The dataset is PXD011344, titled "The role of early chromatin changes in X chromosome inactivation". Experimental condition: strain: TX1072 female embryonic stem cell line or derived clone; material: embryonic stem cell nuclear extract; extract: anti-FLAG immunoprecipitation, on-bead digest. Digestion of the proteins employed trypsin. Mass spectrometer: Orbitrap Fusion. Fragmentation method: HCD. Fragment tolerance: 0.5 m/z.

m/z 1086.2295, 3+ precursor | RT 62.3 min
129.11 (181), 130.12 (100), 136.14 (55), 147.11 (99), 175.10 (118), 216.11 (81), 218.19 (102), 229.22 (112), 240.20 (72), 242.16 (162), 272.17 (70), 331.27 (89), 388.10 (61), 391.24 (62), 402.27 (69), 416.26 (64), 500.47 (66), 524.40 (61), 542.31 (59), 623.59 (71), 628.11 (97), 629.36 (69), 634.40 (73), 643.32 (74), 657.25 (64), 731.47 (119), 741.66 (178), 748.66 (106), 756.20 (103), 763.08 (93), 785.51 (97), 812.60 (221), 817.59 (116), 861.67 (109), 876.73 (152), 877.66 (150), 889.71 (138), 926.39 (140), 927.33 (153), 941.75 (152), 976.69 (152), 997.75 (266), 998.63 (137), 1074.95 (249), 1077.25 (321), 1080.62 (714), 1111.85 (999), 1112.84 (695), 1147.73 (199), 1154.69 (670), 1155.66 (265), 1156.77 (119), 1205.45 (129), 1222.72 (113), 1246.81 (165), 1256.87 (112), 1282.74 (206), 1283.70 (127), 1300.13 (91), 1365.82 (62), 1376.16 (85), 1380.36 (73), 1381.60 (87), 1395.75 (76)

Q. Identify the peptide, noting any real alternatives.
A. LQQENSILRDALNQATSQVESKQNTELAK
Conf.: very strong, 99%

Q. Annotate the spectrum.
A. y1-H2O = 129.11, y1 = 147.11, y2 = 218.19, b2 = 242.16, y3 = 331.27, y7++ = 402.27, y13++ = 731.47, b13++ = 748.66, y7-H2O or a7 = 785.51, b14++ = 812.60, y15++ = 817.59, b23+++ = 861.67, b16-H2O++ = 889.71, b8 = 926.39, precursor-H2O+++ = 1080.62, y10 = 1147.73, b21-H2O++ = 1154.69, y22++ = 1222.72, y11 = 1246.81, b23-H2O++ = 1282.74

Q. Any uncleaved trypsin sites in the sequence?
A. 2 (after R9 and K22).

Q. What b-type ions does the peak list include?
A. b2, b8, b13, b14 and b23.